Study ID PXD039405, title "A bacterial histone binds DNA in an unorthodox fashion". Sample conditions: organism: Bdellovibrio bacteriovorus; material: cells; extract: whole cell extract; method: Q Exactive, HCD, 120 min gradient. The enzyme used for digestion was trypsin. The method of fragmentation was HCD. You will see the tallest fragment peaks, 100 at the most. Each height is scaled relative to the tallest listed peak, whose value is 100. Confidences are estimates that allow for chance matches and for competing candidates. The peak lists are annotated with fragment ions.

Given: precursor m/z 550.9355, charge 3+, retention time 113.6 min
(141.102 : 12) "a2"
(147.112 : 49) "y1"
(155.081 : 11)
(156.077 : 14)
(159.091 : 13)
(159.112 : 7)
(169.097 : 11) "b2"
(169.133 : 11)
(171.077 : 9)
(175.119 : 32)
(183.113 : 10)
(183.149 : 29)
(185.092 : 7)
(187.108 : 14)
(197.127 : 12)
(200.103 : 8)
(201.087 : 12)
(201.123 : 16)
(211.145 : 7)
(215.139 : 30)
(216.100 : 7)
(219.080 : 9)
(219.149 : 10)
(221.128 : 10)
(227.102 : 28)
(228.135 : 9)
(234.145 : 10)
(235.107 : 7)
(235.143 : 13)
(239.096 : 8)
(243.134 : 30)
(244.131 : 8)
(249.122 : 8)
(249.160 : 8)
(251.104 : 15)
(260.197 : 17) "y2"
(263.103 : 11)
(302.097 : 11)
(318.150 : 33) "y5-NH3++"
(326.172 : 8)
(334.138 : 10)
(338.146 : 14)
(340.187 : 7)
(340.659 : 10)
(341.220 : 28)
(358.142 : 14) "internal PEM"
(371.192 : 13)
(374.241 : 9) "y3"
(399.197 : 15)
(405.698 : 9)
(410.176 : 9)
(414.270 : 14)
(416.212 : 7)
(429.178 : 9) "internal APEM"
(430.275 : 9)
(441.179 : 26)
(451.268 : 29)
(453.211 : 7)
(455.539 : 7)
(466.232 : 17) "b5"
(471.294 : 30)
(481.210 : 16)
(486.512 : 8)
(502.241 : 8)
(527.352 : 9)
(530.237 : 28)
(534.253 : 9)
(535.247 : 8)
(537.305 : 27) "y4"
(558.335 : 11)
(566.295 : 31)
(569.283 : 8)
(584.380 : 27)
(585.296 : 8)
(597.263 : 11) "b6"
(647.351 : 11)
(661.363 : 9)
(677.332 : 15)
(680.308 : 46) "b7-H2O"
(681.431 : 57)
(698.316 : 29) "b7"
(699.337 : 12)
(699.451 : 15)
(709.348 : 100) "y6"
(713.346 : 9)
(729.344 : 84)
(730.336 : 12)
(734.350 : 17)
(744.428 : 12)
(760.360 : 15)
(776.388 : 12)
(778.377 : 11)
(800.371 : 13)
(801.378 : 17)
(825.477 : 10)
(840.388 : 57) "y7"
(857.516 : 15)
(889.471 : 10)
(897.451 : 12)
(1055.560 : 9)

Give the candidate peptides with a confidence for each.
1) APAPEMTIMGDYNLK, 0.99

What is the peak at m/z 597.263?
The signal at m/z 597.263 corresponds to b6, namely the first 6 residues (APAPEM), charge 1+.